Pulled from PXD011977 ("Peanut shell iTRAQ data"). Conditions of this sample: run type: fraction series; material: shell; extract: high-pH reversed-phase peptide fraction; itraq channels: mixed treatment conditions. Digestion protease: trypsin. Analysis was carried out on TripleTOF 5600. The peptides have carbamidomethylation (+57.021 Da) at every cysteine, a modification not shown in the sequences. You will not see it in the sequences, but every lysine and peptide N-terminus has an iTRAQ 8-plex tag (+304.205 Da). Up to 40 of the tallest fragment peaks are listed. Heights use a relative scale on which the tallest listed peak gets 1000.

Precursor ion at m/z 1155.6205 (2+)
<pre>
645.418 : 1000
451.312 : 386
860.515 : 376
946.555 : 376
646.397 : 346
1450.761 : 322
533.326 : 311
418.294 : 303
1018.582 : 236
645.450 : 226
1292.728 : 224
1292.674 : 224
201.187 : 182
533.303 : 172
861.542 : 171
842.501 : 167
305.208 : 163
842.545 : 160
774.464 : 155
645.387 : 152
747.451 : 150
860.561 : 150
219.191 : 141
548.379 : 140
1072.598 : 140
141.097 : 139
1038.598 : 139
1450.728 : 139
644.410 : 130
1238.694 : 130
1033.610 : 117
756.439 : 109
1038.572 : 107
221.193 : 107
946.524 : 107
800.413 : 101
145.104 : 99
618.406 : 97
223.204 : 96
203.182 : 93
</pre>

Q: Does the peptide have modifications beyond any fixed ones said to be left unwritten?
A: No.

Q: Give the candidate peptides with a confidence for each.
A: IDITLPDGYPFEPPK (prob. 90%)

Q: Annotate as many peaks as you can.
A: 418.294 = b1, 451.312 = y1, 533.326 = b2, 548.379 = y2, 618.406 = a3, 645.418 = y3, 646.397 = b3, 747.451 = b4, 756.439 = y4-H2O, 774.464 = y4, 842.545 = b5-H2O, 1018.582 = y6, 1072.598 = b7, 1238.694 = y8, 1292.728 = b9, 1450.761 = y10

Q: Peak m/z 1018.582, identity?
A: The m/z 1018.582 peak is y6, meaning the last 6 residues (PFEPPK), charge 1+.

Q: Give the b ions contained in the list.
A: b1, b2, b3, b4, b7 and b9.